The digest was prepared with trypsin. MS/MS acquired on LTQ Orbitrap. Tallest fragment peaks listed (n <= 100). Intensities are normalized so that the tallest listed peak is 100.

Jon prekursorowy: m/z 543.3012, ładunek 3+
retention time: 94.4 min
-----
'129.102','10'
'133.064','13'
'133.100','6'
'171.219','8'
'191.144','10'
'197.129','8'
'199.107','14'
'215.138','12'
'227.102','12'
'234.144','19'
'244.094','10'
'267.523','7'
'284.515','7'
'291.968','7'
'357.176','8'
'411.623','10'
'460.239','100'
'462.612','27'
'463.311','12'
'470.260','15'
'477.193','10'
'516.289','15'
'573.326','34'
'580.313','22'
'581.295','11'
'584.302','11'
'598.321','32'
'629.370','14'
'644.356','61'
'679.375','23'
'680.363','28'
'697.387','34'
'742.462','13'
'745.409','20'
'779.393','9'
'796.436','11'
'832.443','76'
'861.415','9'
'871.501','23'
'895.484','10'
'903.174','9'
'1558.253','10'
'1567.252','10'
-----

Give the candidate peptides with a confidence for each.
QLIDQVVSTALPESK
ID confidence: 0.99

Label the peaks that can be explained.
234.144	y2
460.239	y4
573.326	y5
644.356	y6
745.409	y7
832.443	y8
470.260	b4
598.321	b5
697.387	b6
129.102	y1-H2O
580.313	b5-H2O
581.295	b5-NH3
679.375	b6-H2O
680.363	b6-NH3
199.107	internal-PE-CO
227.102	internal-PE
244.094	internal-DQ
357.176	internal-IDQ